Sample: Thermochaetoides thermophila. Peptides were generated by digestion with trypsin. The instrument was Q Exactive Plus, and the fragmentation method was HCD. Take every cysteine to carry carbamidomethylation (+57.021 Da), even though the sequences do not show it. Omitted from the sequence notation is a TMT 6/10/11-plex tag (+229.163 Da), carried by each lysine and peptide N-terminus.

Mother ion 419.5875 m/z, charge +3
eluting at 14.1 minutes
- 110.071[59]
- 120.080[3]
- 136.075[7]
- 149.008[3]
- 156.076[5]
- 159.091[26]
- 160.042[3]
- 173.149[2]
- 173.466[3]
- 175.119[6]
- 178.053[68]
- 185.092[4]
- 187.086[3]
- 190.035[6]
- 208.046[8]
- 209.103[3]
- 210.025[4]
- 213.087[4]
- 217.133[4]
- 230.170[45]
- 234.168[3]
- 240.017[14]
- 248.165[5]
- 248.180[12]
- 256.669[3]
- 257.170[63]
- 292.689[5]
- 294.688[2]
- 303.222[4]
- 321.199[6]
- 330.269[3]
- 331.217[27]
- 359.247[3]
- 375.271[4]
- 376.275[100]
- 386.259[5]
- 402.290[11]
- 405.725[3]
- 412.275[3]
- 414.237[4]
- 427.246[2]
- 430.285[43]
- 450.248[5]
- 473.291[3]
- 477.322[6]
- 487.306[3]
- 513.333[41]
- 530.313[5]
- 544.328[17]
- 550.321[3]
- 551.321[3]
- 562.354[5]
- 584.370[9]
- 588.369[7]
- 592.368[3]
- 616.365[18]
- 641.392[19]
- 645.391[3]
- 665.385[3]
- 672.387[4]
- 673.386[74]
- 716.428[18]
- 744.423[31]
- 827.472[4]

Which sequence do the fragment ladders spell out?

For the precursor at m/z 419.5875 in charge state 3+, the neutral mass is 1255.741 Da.

y series, read from the C-terminus, beginning at water plus a proton (19.018):
y1 376.275: +357.257 = K(+229.16)
y2 513.333: +137.058 = H
y3 584.370: +71.037 = A
y4 641.392: +57.022 = G
y5 827.472: +186.080 = W
Last y -> MH+ (whole peptide): 429.28 = a gap that fits L/I + S, or T + V, after taking off the terminal +229.16 (order open)

b series, N-terminal residue first, counted from a proton (1.007):
b1 331.217: +330.210 = T with the terminal +229.16
b2 430.285: +99.068 = V
b3 616.365: +186.080 = W
b4 673.386: +57.021 = G
b5 744.423: +71.037 = A
Between the last b ion and the whole peptide (MH+ - H2O): 494.31 = a gap that fits H + K(+229.16) (order open)

It matches TVWGAHK, which is 1255.744 Da by calculation.

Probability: 99%
Annotation:
110.071 → H immonium
159.091 → W immonium
209.103 → internal AH
230.170 → cleaved tag
257.170 → y2(2+)
292.689 → y3(2+)
303.222 → a1
321.199 → y4(2+)
331.217 → b1
359.247 → y1-NH3
376.275 → y1
402.290 → a2
405.725 → y5-NH3(2+)
412.275 → b2-H2O
414.237 → y5(2+)
430.285 → b2
513.333 → y2
584.370 → y3
588.369 → a3
616.365 → b3
641.392 → y4
645.391 → a4
673.386 → b4
716.428 → a5
744.423 → b5
827.472 → y5